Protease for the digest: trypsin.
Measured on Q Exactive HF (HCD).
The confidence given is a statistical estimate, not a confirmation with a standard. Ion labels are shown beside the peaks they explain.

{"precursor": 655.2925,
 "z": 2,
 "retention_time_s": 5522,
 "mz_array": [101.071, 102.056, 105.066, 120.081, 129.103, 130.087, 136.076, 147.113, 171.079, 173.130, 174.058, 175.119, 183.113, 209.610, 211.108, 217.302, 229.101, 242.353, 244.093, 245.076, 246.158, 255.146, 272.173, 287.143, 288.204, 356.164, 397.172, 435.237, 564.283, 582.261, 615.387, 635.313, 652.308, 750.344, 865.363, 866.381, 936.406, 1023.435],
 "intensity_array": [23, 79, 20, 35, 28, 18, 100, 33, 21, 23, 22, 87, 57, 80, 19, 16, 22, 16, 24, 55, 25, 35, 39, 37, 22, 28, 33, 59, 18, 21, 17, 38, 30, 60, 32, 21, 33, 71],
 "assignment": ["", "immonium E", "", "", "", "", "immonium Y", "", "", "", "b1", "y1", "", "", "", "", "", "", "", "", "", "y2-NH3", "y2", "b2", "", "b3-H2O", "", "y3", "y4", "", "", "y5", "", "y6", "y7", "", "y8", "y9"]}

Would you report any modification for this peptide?
Yes. What should be reported: acetylation on the N-terminus.

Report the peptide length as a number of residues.
11 residues.

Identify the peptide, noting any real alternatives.
[+42.0106]-MLSADDAEYPR (99%)

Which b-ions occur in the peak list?
b1 and b2.

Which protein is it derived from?
SRC kinase signaling inhibitor 1 (SRCIN1, A0ABI7YIY5), residues 148 to 158.